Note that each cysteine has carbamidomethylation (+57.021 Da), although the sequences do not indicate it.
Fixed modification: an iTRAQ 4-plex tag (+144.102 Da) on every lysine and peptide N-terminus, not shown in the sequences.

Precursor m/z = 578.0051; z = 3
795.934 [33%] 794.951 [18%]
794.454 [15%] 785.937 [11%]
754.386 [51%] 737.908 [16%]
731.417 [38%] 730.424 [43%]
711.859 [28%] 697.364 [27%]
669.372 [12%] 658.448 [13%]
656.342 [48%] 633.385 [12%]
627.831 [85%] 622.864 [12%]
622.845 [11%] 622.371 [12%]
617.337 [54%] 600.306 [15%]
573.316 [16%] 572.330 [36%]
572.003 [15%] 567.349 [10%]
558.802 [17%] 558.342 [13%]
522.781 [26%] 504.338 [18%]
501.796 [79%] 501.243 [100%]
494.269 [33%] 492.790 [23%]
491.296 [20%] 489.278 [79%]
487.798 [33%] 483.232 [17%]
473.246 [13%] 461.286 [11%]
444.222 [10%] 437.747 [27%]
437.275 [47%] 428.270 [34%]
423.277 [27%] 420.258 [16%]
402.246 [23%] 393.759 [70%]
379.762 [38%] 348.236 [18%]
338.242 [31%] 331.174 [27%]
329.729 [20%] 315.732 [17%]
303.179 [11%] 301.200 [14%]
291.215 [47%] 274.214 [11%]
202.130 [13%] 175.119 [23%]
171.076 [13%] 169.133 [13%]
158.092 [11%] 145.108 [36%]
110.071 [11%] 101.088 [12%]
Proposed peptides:
1. LKQQSELQSQVR	secure, 99%
PTMs: only the fixed ones | Calculated mass: 1730.9883 Da | Explained intensity: 38% | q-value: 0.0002 | Organism: Homo sapiens
Peaks accounted for: {"y1": 175.119, "y3": 402.246, "y4": 489.278, "y5": 617.337, "y6": 730.424, "y11++": 737.908, "b3": 658.448, "b3++": 329.729, "b4++": 393.759, "b5++": 437.275, "b6++": 501.796, "b7++": 558.342, "b8++": 622.371, "y1-NH3": 158.092, "y5-NH3": 600.306, "b5-H2O++": 428.270, "b6-H2O++": 492.790, "p-H2O+++": 572.003, "p-NH3+++": 572.330, "intact tag": 145.108}

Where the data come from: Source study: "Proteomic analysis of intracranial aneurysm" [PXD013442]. The sample was prepared from Homo sapiens. The sample: material: brain vessel tissue; groups in itraq mix: control and three intracranial aneurysm subgroups (pooled). The proteins were cleaved with trypsin. Acquisition: HCD on LTQ Orbitrap.